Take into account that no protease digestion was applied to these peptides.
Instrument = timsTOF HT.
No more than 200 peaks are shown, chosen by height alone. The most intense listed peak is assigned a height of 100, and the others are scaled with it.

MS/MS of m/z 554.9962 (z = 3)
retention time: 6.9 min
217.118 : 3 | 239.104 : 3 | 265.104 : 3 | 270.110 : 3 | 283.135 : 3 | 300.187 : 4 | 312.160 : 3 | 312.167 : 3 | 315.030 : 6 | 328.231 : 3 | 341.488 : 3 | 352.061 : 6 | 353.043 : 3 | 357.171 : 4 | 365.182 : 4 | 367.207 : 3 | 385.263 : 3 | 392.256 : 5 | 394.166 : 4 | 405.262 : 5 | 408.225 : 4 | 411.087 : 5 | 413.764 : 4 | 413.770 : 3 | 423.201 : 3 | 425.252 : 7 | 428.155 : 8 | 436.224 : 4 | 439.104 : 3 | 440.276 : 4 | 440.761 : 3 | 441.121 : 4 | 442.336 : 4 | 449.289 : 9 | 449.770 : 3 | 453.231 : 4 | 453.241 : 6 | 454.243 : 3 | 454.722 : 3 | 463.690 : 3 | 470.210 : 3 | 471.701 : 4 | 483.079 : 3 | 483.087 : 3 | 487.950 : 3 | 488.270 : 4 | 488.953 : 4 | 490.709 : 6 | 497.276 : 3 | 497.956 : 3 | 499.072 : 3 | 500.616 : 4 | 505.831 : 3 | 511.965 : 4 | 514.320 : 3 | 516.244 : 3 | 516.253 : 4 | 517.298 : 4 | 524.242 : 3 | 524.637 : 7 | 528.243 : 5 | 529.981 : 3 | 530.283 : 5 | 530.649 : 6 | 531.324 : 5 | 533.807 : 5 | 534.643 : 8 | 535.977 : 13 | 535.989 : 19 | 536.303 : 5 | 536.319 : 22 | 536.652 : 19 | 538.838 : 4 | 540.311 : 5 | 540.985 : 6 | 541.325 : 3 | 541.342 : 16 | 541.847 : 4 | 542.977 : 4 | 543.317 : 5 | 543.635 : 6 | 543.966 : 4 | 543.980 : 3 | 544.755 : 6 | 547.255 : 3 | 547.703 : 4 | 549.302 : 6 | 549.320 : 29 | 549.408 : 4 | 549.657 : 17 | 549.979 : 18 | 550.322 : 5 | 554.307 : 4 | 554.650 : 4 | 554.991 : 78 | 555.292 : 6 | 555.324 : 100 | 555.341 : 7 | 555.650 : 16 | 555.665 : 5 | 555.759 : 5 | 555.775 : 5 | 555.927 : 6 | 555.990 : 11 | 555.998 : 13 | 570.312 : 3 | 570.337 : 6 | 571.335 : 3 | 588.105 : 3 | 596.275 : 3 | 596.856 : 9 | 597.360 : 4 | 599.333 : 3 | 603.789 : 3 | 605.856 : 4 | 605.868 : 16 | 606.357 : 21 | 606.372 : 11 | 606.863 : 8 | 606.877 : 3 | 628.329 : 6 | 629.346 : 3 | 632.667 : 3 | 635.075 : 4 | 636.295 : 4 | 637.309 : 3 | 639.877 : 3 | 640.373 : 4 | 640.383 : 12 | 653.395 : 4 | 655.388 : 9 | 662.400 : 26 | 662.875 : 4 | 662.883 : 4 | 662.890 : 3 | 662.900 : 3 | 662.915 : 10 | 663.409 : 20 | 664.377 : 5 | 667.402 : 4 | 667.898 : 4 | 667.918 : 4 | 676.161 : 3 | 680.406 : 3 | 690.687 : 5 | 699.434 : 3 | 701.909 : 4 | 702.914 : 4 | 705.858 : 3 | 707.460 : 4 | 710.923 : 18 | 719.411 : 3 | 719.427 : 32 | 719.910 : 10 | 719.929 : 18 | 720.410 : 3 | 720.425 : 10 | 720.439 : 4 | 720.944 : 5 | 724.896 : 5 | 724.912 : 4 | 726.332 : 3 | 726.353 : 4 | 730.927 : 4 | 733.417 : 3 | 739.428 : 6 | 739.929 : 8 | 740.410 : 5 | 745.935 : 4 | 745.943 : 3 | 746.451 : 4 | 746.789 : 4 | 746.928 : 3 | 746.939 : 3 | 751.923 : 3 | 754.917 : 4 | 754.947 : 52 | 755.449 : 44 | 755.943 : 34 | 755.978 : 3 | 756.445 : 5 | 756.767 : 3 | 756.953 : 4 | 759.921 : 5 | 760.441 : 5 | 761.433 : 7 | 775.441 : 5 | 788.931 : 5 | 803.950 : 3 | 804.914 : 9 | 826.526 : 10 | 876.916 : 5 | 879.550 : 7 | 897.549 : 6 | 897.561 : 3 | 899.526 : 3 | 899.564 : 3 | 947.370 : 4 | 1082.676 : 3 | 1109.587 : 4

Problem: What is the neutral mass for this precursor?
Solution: 1661.967 Da. Working: subtract the proton mass 1.00728 from the m/z, then multiply by 3.

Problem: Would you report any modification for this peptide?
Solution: No modification to report.

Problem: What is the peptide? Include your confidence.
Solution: GPANLEAIAKKGKHTK
Estimated confidence: near certain, 99%

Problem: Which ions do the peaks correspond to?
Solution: 328.231 internal-AKK, 367.207 y3-H2O, 413.764 y7(2+), 425.252 a5, 436.224 b5-NH3, 440.276 y8-H2O(2+), 449.289 y8(2+), 453.241 b5, 454.243 b5 isotope, 505.831 y9(2+), 541.342 y10(2+), 541.847 y10(2+) isotope, 549.320 precursor-NH3(3+), 549.657 precursor-NH3(3+) isotope, 554.991 precursor(3+), 555.324 precursor(3+) isotope, 570.337 y5, 571.335 y5 isotope, 596.856 y11-H2O(2+), 597.360 y11-H2O(2+) isotope, 605.868 y11(2+), 606.372 y11(2+) isotope, 606.877 y11(2+) 2nd isotope, 636.295 b7-NH3, 639.877 b13(2+), 640.373 b13(2+) isotope, 653.395 y12-H2O(2+), 662.400 y12(2+), 680.406 y6-H2O, 710.923 y13-NH3(2+), 719.427 y13(2+), 719.929 y13(2+) isotope, 720.425 y13(2+) 2nd isotope, 745.935 y14-H2O(2+), 754.947 y14(2+), 755.449 y14(2+) isotope, 826.526 y7, 879.550 y8-H2O, 897.549 y8

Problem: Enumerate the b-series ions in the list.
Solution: b5 and b13.

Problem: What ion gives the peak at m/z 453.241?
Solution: m/z 453.241, ion b5, the first 5 residues (GPANL), charge 1+.

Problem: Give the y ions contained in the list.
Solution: y5, y7, y8, y9, y10, y11, y12, y13 and y14.